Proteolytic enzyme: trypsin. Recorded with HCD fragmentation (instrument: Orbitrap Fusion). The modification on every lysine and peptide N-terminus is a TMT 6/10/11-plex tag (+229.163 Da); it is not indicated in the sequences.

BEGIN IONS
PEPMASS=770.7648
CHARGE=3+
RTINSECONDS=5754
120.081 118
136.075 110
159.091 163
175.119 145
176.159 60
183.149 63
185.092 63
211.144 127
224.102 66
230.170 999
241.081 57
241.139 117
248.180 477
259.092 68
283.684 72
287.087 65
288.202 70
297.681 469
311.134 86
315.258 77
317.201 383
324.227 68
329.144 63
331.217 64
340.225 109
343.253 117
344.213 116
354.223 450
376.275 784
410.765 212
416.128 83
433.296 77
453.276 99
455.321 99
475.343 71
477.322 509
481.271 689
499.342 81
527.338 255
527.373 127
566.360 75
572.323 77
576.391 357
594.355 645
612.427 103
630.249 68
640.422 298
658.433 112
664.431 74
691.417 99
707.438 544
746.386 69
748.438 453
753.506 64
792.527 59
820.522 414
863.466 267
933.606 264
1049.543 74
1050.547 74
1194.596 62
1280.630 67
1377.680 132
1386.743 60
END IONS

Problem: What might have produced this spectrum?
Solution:
1. NHLILLPSGSWDGDVTK (0.99)

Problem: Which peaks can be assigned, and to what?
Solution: 159.091 imm W, 183.149 internal LP-CO, 185.092 internal PS, 211.144 internal LP, 230.170 tag ion, 241.139 b2^2, 297.681 b3^2, 324.227 internal LLP, 329.144 internal PSGS, 344.213 b1, 354.223 b4^2, 376.275 y1, 410.765 b5^2, 453.276 a2, 477.322 y2, 481.271 b2, 566.360 a3, 576.391 y3, 594.355 b3, 630.249 internal PSGSWD, 691.417 y4, 707.438 b4, 748.438 y5, 792.527 a5, 820.522 b5, 863.466 y6, 933.606 b6, 1049.543 y7, 1050.547 y7 13C, 1280.630 y10, 1377.680 y11

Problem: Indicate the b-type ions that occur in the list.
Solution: b1, b2, b3, b4, b5 and b6.

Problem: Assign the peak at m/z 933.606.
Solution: Peak m/z 933.606 -> b6: the first 6 residues (NHLILL), charge 1+.

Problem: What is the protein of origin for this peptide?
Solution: Ubiquitin carboxyl-terminal hydrolase 47 (Usp47, Q24574), residues 86 to 102.

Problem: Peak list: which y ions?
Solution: y1, y2, y3, y4, y5, y6, y7, y10 and y11.